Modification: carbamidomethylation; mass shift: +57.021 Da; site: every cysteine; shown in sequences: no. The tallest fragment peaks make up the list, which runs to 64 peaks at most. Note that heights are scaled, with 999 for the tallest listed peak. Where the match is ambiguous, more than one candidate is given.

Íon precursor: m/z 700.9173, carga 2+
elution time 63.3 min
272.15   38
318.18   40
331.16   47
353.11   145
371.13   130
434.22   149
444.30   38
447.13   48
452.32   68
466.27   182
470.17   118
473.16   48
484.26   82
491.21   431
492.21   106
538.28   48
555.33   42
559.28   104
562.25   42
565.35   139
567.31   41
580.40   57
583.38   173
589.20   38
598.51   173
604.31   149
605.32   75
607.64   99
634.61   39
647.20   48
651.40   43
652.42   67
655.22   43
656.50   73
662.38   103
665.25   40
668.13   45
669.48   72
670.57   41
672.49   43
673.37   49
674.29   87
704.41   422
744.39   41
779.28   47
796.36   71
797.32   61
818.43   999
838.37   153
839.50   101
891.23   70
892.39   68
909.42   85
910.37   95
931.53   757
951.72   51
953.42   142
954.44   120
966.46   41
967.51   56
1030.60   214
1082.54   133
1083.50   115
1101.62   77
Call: VSLAVLNPYIK(+27.99)R
Conf.: 90%
Modified residues: formylation on K11; Chemical formula: C65H109N17O17; Monoisotopic mass: 1399.8187 Da; Error: +0.9 ppm; Intensity explained: 48%; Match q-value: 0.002; Precursor neutral mass: 1399.820 Da
Interpreted peaks: 331.16 y2, 444.30 y3, 704.41 y5, 818.43 y6, 931.53 y7, 466.27 y7++, 1030.60 y8, 1101.62 y9, 651.40 y11++, 371.13 b4, 470.17 b5, 583.38 b6, 353.11 b4-H2O, 452.32 b5-H2O, 565.35 b6-H2O, 272.15 a3, 555.33 a6

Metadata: Species in the dataset: Mus musculus and Rattus norvegicus. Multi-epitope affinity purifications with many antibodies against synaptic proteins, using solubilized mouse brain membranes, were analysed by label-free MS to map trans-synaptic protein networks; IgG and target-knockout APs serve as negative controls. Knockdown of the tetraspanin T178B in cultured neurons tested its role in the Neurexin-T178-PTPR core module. Sample conditions: material: brain membrane fraction; treatment: affinity purification with anti-NRX1-3; method: Orbitrap Elite, CID top10. Proteolysis was carried out with trypsin. MS2 resolution: low (0.5 m/z tolerance).